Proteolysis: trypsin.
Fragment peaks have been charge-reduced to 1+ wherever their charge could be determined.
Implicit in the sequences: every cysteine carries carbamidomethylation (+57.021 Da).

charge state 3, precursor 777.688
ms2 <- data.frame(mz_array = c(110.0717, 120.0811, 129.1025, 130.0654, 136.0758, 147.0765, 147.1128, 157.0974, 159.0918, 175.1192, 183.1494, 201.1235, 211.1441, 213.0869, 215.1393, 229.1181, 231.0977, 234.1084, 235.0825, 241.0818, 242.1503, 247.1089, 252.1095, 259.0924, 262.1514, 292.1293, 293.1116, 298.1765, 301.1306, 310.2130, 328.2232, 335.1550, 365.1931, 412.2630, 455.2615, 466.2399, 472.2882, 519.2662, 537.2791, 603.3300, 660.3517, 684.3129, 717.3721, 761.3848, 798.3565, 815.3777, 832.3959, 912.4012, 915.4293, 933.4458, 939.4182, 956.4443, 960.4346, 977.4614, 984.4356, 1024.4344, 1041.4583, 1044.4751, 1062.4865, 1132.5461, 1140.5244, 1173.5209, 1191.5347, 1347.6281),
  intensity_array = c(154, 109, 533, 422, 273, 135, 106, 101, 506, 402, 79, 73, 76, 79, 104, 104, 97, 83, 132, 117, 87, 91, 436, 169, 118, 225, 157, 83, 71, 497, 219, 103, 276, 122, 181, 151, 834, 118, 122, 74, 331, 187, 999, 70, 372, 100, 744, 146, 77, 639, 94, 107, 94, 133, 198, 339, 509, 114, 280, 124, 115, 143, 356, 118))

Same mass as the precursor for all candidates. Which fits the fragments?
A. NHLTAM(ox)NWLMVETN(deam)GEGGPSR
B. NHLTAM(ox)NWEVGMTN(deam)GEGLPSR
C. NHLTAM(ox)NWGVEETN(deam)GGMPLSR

Best fit: C
Matching the b and y ions to the spectrum gives 10 for A, 12 for B and 20 for C.

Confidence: almost certain, 99%
Fragment matches: immonium H = 110.07, internal-GV-CO = 129.10, internal-GV = 157.10, immonium W = 159.09, y1 = 175.12, internal-PL-CO = 183.15, internal-LS = 201.12, internal-PL = 211.14, internal-ET-H2O = 213.09, internal-LT = 215.14, internal-VE = 229.12, internal-ET = 231.10, b2-NH3 = 235.08, internal-EE-H2O = 241.08, b2 = 252.11, internal-EE = 259.09, y2 = 262.15, internal-PLS = 298.18, internal-NW = 301.13, b3 = 365.19, y4-NH3 = 455.26, b4 = 466.24, y4 = 472.29, b5-H2O = 519.27, b5 = 537.28, y5 = 603.33, y6 = 660.35, b6 = 684.31, y7 = 717.37, b7 = 798.36, y8-NH3 = 815.38, y8 = 832.40, y9-H2O = 915.43, y9 = 933.45, a8 = 956.44, b9-CH4SO = 977.46, b8 = 984.44, b9-NH3 = 1024.43, b9 = 1041.46, y10-H2O = 1044.48, y10 = 1062.49, b10 = 1140.52, y11-H2O = 1173.52, y11 = 1191.53, y13 = 1347.63